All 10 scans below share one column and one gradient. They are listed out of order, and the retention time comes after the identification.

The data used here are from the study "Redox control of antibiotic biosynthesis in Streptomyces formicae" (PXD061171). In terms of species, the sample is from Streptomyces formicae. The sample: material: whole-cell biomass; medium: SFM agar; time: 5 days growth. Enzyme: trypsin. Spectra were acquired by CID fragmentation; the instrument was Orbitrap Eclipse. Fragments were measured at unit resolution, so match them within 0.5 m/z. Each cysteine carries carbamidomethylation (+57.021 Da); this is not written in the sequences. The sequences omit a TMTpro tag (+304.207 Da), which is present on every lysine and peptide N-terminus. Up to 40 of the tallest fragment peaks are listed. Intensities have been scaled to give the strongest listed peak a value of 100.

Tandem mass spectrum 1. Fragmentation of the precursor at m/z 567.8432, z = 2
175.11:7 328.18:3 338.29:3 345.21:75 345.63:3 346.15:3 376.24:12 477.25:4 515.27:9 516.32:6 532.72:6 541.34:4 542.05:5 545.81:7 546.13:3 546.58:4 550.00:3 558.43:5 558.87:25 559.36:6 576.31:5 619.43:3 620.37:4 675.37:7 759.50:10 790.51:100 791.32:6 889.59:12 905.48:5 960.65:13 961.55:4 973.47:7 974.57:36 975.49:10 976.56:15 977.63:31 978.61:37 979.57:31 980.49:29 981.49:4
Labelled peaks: y1 +R 175.11, y3 +VA 345.21, y7 759.50, b1 +A 376.24, b2 +T 477.25, b3 +V 576.31, b4 +V 675.37, b5 +D 790.51, b6 +V 889.59, b7 +A 960.65, y3-NH3 328.18, y5-H2O 541.34, b3-H2O 558.43, prec-H2O++ 558.87, b5 iso1 791.32, b7 iso1 961.55
Plausible peptides: {"ATVVDVAR": 0.99}
Elution time: 52.8 minutes

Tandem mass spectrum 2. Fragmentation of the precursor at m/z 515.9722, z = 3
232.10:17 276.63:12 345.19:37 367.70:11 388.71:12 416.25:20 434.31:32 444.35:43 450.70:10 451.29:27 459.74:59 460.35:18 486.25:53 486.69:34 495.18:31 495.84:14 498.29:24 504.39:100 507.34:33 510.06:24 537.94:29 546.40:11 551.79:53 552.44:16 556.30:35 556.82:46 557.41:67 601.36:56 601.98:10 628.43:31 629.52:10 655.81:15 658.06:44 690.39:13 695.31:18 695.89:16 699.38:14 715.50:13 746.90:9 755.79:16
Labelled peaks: y2 +GR 232.10, y3 +L 345.19, y4 +V 444.35, y5 +L 557.41, y6 +A 628.43, y7 +S 715.50, b3 +GLA 546.40, b6++ +GNN 416.25, b7++ +S 459.74, b8++ +A 495.18, b9++ +L 551.79, b10++ +V 601.36, b11++ +L 658.06, b5-H2O 699.38, b8-H2O++ 486.25, prec-H2O+++ 510.06, y6 iso1 629.52
Plausible peptides: {"GLAGNNSALVLGR": 0.99}
Elution time: 67.0 minutes

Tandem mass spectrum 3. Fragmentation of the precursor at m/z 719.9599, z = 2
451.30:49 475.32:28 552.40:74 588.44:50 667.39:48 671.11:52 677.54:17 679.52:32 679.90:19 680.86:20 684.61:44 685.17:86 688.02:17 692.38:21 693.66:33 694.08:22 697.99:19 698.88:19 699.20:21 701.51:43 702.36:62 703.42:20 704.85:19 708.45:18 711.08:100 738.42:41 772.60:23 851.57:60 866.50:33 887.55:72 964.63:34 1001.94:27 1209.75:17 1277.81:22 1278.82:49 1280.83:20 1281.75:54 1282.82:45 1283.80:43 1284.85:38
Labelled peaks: y1 +K 451.30, y2 +T 552.40, y3 +D 667.39, y4 +A 738.42, y5 +L 851.57, y6 +I 964.63, b2 +GL 475.32, b3 +I 588.44, b4 +L 701.51, b5 +A 772.60, b6 +D 887.55, prec-H2O++ 711.08
Plausible peptides: {"GLILADTK": 0.90, "GIILADTK": 0.10}
The sequence fits with Ile and with Leu.
Elution time: 73.9 minutes

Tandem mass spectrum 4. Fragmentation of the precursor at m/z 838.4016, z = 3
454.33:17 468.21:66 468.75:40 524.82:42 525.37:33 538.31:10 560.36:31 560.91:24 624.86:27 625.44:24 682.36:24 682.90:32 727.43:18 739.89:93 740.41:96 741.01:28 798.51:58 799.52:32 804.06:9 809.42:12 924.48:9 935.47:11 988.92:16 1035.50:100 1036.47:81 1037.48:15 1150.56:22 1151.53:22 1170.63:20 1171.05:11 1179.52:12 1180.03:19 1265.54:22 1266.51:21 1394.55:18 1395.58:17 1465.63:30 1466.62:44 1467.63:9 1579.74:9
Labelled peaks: y4 538.31, y7 +AAE 809.42, y9 +PE 1035.50, y10 +D 1150.56, y11 +D 1265.54, y12 +E 1394.55, y13 +A 1465.63, b3 +QFF 727.43, b4 +A 798.51, b5 +H 935.47, b5++ 468.21, b6++ +L 524.82, b7++ +A 560.36, b9++ +ED 682.36, b10++ +D 739.89, b15++ 988.92, b8++ or y11-NH3++ 624.86, b4 iso1 799.52, y9 iso1 1036.47, y11 iso1 1266.51, y12 iso1 1395.58
Plausible peptides: {"QFFAHLAEDDPEAAETFDR": 0.99}
Elution time: 81.7 minutes

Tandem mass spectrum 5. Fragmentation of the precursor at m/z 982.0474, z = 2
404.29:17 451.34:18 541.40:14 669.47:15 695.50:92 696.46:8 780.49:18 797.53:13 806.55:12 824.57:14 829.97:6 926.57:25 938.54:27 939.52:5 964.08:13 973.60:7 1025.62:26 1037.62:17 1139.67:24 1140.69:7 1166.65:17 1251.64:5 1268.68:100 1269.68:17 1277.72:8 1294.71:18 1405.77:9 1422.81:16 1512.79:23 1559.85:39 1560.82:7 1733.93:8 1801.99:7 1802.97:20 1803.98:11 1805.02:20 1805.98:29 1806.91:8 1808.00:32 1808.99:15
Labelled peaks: y1 +K 451.34, y3 +PF 695.50, y4 +E 824.57, y5 +N 938.54, y6 +V 1037.62, y7 +E 1166.65, y8 +Q 1294.71, y9 +Q 1422.81, y10 +H 1559.85, b1 +V 404.29, b2 +H 541.40, b3 +Q 669.47, b4 +Q 797.53, b5 +E 926.57, b6 +V 1025.62, b7 +N 1139.67, b8 +E 1268.68, b10 +PF 1512.79, y4-H2O 806.55, y8-NH3 1277.72, y9-NH3 1405.77, b4-NH3 780.49, b8-NH3 1251.64, y3 iso1 696.46, y5 iso1 939.52, b7 iso1 1140.69, b8 iso1 1269.68, y10 iso1 1560.82
Plausible peptides: {"VHQQEVNEPFK": 0.99}
Elution time: 55.0 minutes

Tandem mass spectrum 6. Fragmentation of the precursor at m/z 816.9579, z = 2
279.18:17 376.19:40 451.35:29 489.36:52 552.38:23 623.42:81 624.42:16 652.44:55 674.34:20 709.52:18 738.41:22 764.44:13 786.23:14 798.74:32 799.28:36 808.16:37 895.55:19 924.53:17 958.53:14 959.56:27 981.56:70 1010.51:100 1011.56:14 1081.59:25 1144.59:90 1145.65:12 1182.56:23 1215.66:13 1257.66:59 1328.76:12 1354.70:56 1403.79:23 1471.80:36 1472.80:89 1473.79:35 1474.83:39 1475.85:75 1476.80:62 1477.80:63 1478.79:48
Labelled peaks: y1 +K 451.35, y2 +T 552.38, y3 +A 623.42, y4 +D 738.41, y6 +GE 924.53, y7 +G 981.56, y8 +Y 1144.59, y9 +I 1257.66, b1 +A 376.19, b2 +I 489.36, b3 +Y 652.44, b4 +G 709.52, b6 +GE 895.55, b7 +D 1010.51, b8 +A 1081.59, b9 +T 1182.56, prec-H2O++ 808.16, b7 iso1 1011.56, y8 iso1 1145.65
Plausible peptides: {"AIYGGEDATK": 0.99}
Elution time: 55.9 minutes

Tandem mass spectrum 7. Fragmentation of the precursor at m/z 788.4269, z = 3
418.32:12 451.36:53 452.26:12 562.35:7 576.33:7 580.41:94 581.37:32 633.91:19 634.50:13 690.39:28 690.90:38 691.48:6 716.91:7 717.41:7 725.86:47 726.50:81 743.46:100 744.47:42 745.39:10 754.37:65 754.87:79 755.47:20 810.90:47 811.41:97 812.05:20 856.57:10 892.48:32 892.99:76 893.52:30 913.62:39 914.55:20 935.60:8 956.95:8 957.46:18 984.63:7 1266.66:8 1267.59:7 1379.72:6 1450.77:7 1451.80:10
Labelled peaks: y1 +K 451.36, y2 +E 580.41, y3 +Y 743.46, y4 +L 856.57, y5 +G 913.62, y6 +A 984.63, b1 +L 418.32, b6 935.60, b8++ +DT 576.33, b9 +D 1266.66, b9++ 633.91, b10 +L 1379.72, b10++ 690.39, b11 +A 1450.77, b11++ 725.86, b12++ +G 754.87, b13++ +L 811.41, b15++ +YE 957.46, y2-H2O 562.35, b11-H2O++ 716.91, y1 iso1 452.26, y3 iso1 744.47, y5 iso1 914.55, b9 iso1 1267.59
Plausible peptides: {"LYGPEADTDLAGLYEK": 0.99}
Elution time: 85.5 minutes

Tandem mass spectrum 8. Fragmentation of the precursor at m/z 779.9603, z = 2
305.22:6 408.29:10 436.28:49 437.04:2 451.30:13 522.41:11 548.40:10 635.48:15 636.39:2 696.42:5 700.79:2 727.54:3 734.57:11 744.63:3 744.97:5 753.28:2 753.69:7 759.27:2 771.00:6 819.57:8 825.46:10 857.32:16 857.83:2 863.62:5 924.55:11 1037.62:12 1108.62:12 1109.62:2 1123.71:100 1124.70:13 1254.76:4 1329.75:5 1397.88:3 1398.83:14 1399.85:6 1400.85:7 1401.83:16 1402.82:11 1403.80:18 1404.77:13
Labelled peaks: y1 +K 451.30, y2 +A 522.41, y3 +L 635.48, y4 +V 734.57, y5 +E 863.62, y7 +PY 1123.71, b1 +M 436.28, b3 +PY 696.42, b4 +E 825.46, b5 +V 924.55, b6 +L 1037.62, b7 +A 1108.62, a1 408.29, prec-H2O++ 771.00, y3 iso1 636.39, b7 iso1 1109.62, y7 iso1 1124.70
Plausible peptides: {"MPYEVLAK": 0.99}
Elution time: 79.4 minutes

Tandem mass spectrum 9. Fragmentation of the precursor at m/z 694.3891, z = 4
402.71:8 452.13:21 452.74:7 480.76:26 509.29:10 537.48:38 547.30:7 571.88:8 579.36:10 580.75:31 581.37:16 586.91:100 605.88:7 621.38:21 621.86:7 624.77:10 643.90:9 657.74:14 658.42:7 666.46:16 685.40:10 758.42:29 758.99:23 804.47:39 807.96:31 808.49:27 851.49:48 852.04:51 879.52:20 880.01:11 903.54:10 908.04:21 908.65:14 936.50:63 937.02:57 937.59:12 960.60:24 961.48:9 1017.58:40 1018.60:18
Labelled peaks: y5 579.36, y9 1017.58, y9++ 509.29, y11++ +LR 643.90, y13++ +ND 758.42, y14++ +V 807.96, y15++ +S 851.49, y16++ +I 908.04, y16+++ 605.88, y17++ +G 936.50, y17+++ 624.77, b2 +IE 547.30, b5 +AGE 804.47, b5++ 402.71, b6 +V 903.54, b7 +G 960.60, b8++ +I 537.48, b14++ 879.52, b7 iso1 961.48, y9 iso1 1018.60
Plausible peptides: {"IEAGEVGISVNDLRPLLDAYGIR": 0.99}
Elution time: 101.0 minutes

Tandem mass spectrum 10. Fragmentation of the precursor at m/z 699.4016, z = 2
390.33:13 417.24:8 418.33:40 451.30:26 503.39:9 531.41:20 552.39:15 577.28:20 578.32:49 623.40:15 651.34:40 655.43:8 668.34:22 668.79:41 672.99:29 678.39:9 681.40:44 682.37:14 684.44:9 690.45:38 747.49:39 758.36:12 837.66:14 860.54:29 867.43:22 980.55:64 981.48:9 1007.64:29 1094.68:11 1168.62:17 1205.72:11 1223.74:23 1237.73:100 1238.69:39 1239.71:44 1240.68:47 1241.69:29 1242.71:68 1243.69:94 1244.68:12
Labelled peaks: y5 651.34, y7 +SE 867.43, y8 +L 980.55, b1 +I 418.33, b2 +L 531.41, b4 +SE 747.49, b5 +L 860.54, b6 +F 1007.64, b7 +S 1094.68, b8 +E 1223.74, b8-H2O 1205.72, a1 390.33, a2 503.39, prec-H2O++ 690.45, y8 iso1 981.48
Plausible peptides: {"ILSELFSER": 0.99}
Elution time: 99.0 minutes